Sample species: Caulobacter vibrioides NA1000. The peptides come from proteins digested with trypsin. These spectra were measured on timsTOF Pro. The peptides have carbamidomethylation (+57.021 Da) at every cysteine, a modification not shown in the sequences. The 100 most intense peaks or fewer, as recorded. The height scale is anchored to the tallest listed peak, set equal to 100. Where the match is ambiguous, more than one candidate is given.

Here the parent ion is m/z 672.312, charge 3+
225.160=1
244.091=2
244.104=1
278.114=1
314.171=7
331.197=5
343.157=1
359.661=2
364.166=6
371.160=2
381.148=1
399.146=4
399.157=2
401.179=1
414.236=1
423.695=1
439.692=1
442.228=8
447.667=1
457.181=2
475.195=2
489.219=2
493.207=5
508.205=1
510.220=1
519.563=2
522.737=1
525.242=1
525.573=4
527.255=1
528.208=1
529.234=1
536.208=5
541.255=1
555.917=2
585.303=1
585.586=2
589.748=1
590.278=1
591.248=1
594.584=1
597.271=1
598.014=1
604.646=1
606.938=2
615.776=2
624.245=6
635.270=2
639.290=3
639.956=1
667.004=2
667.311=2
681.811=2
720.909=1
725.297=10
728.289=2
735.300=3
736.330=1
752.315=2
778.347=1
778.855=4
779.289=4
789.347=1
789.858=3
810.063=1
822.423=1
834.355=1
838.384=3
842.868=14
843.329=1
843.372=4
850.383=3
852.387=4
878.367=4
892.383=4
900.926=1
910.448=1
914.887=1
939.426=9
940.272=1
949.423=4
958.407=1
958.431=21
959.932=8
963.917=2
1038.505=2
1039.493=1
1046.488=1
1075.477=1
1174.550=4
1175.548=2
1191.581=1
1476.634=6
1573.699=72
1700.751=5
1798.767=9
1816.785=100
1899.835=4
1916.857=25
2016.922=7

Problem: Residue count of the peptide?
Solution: 18 amino acid residues.

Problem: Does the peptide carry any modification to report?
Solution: The answer is no.

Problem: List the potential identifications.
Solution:
#1 VVDQPDADHVTLTMECGK - 0.99

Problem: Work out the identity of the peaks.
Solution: y3 +CGK 364.166, y4 +E 493.207, y5 +M 624.245, y6 +T 725.297, y7 +L 838.384, y8 +T 939.426, y9 +V 1038.505, y13 1476.634, y14 +P 1573.699, y16 +DQ 1816.785, y17 2+ +V 958.431, y17 3+ 639.290, b3 +VVD 314.171, b4 +Q 442.228, b9 2+ 489.219, y4-H2O 475.195, y14-H2O 2+ 778.347, y15-NH3 2+ 842.868, y16-H2O 1798.767, y17-H2O 2+ 949.423, a4 414.236, int(DQ) 244.091, int(PDADH) 536.208, y15-NH3 2+ iso1 843.372